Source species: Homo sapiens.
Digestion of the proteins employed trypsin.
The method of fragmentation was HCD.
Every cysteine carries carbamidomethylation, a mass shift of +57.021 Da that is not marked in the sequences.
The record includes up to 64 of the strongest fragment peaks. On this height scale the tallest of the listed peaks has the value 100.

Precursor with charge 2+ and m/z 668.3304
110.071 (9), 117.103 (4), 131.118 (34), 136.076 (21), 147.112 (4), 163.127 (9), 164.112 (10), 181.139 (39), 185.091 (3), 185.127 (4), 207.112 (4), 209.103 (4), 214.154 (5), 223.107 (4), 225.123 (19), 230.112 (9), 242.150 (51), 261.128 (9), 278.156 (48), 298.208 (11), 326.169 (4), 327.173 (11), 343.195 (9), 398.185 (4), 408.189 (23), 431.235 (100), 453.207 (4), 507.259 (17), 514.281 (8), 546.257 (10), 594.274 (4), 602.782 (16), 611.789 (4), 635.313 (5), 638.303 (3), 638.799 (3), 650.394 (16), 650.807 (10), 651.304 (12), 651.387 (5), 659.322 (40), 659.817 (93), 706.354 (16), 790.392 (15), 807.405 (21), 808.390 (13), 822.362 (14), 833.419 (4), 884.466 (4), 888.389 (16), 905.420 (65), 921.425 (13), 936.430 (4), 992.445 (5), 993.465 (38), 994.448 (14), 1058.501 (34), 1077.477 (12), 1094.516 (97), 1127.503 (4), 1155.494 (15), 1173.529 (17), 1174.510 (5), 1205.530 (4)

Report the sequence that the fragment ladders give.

Converting the precursor at m/z 668.3304 (2+) to neutral mass gives 1334.646 Da.

Starting from water plus a proton (19.018), the y series reads from the C-terminus:
y1 147.112: +128.094 = K
y3 408.189: +261.077 = a gap that could be C(+57.02) + T, or M(+15.99) + N
y4 507.259: +99.070 = V
y5 635.313: +128.054 = Q
y6 706.354: +71.041 = A
y7 807.405: +101.051 = T
y8 936.430: +129.025 = E
y9 993.465: +57.035 = G
y10 1094.516: +101.051 = T
Between the last y ion and the whole peptide (MH+): 241.14 = a gap that could be L/I + Q

Stepping through the b ions from the N-terminus, beginning from a proton (1.007):
b2 242.150: +241.143 = a gap that could be L/I + Q
b3 343.195: +101.045 = T

Reading, N- to C-terminus: [241.143 Da]TGETAQV[261.077 Da]K (unresolved stretches are given as masses).

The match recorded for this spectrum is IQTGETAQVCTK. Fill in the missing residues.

241.143: IQ, 241.143 by calculation
261.077: C[+57.0215]T, 261.078 by calculation
The peptide's calculated mass is 1334.650 Da.

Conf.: very likely
Ions assigned: 147.112 [y1], 214.154 [a2], 225.123 [b2-NH3], 230.112 [internal QT], 242.150 [b2], 326.169 [b3-NH3], 343.195 [b3], 408.189 [y3], 507.259 [y4], 602.782 [y11-H2O^2], 611.789 [y11^2], 635.313 [y5], 659.322 [prec-H2O^2], 659.817 [prec-NH3^2], 706.354 [y6], 807.405 [y7], 936.430 [y8], 993.465 [y9], 1077.477 [y10-NH3], 1094.516 [y10], 1205.530 [y11-NH3]